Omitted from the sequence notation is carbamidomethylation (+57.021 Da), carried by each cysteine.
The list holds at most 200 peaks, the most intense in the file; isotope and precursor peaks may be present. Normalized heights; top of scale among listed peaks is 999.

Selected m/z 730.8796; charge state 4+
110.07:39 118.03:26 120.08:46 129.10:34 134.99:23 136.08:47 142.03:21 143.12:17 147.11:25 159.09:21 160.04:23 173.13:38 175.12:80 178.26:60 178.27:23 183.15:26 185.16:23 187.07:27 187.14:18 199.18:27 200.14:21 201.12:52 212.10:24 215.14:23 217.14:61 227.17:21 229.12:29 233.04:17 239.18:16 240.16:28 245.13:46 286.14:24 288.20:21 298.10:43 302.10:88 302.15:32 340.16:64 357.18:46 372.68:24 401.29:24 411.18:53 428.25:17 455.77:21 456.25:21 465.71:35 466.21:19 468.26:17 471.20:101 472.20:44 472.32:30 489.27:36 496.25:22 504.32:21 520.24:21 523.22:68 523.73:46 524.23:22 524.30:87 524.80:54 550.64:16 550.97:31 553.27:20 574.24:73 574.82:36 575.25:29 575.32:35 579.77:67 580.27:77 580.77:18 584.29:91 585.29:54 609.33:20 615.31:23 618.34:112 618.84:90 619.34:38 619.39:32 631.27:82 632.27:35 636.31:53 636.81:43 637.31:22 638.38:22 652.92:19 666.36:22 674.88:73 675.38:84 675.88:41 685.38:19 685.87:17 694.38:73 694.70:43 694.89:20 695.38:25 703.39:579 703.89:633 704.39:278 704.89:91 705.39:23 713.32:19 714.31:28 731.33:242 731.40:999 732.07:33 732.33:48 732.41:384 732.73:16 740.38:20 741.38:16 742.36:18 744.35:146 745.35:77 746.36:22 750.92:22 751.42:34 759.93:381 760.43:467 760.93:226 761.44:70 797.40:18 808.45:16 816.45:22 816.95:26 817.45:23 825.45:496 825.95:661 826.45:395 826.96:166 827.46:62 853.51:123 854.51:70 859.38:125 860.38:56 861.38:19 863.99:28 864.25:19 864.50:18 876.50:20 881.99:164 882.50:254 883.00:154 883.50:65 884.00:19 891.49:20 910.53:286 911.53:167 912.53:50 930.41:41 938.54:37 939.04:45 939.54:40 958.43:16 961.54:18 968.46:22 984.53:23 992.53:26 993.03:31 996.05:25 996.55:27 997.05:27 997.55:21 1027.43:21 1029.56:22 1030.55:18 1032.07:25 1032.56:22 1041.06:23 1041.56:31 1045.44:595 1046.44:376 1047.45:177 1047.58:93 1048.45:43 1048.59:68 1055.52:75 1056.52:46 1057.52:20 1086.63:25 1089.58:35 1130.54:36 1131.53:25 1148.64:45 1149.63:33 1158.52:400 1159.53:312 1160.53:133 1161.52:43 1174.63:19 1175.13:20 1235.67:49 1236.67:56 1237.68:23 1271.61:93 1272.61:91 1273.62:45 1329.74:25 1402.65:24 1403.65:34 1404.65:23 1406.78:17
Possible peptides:
- HCIYGLDADLIMLGLSTHGPHFALLR (99%)
Modifications: only the fixed ones
Molecular formula: C132H206N36O35S2
Calculated monoisotopic mass: 2919.4888 Da
Precursor error: +0.2 ppm
Backbone bonds with an ion: 23 of 25
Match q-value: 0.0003
Protein match: 5'-3' exoribonuclease 1 (XRN1, P22147)
Position in protein: 200-225
Neutral mass: 2919.489 Da
Stretches of unproven order: H1-C2, P20-H21
Fragment annotation: 110.07 imm H | 120.08 imm F | 136.08 imm Y | 173.13 internal LS-CO | 175.12 y1+ | 187.07 internal DA | 199.18 internal LI-CO | 201.12 internal LS | 217.14 internal IM-CO | 227.17 internal LI | 229.12 internal LD | 245.13 internal IM | 286.14 internal GLD | 288.20 y2+ | 298.10 b2+ | 302.10 internal DAD | 302.15 internal MLG | 357.18 internal GLDA | 372.68 b6++ | 401.29 y3+ | 411.18 b3+ | 455.77 y8++ | 465.71 b8++ | 466.21 b8++ M+1 | 472.32 y4+ | 523.22 b9++ | 523.73 b9++ M+1 | 524.23 b9++ M+2 | 524.30 y9++ | 524.80 y9++ M+1 | 550.64 y15+++ | 550.97 y15+++ M+1 | 574.24 b4+ | 574.82 y10++ | 575.25 b4+ M+1 | 575.32 y10++ M+1 | 579.77 b10++ | 580.27 b10++ M+1 | 580.77 b10++ M+2 | 609.33 y11-H2O++ | 618.34 y11++ | 618.84 y11++ M+1 | 619.34 y11++ M+2 | 619.39 y5+ | 631.27 b5+ | 632.27 b5+ M+1 | 636.31 b11++ | 636.81 b11++ M+1 | 637.31 b11++ M+2 | 666.36 y12-NH3++ | 674.88 y12++ | 675.38 y12++ M+1 | 675.88 y12++ M+2 | 694.38 y13-H2O++ | 703.39 y13++ | 703.89 y13++ M+1 | 704.39 y13++ M+2 | 704.89 y13++ M+3 | 744.35 b6+ | 745.35 b6+ M+1 | 746.36 b6+ M+2 | 750.92 y14-H2O++ | 751.42 y14-NH3++ | 759.93 y14++ | 760.43 y14++ M+1 | 760.93 y14++ M+2 | 761.44 y14++ M+3 | 816.45 y15-H2O++ | 816.95 y15-H2O++ M+1 | 817.45 y15-H2O++ M+2 | 825.45 y15++ | 825.95 y15++ M+1 | 826.45 y15++ M+2 | 826.96 y15++ M+3 | 853.51 y7+ | 854.51 y7+ M+1 | 859.38 b7+ | 860.38 b7+ M+1 | 861.38 b7+ M+2 | 881.99 y16++ | 882.50 y16++ M+1 | 883.00 y16++ M+2 | 883.50 y16++ M+3 | 910.53 y8+ | 911.53 y8+ M+1 | 912.53 y8+ M+2 | 930.41 b8+ | 938.54 y17++ | 939.04 y17++ M+1 | 939.54 y17++ M+2 | 996.05 y18++ | 996.55 y18++ M+1 | 997.05 y18++ M+2 | 997.55 y18++ M+3 | 1027.43 b9-H2O+ | 1045.44 b9+ | 1046.44 b9+ M+1 | 1047.45 b9+ M+2 | 1047.58 y9+ | 1048.45 b9+ M+3 | 1048.59 y9+ M+1 | 1130.54 a10+ | 1131.53 a10+ M+1 | 1148.64 y10+ | 1158.52 b10+ | 1159.53 b10+ M+1 | 1160.53 b10+ M+2 | 1161.52 b10+ M+3 | 1235.67 y11+ | 1236.67 y11+ M+1 | 1237.68 y11+ M+2 | 1271.61 b11+ | 1272.61 b11+ M+1 | 1273.62 b11+ M+2 | 1402.65 b12+ | 1403.65 b12+ M+1 | 1404.65 b12+ M+2

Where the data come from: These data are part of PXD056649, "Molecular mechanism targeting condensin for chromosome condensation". Sampled organism(s): Saccharomyces cerevisiae. The sample: material: recombinant full-length Sgo1 with condensin holo-complex; treatment: BS3 crosslinking; extract: gel band, GluC then trypsin digest. Enzyme used for proteolysis: trypsin. What were the spectra measured on? Orbitrap Fusion Lumos.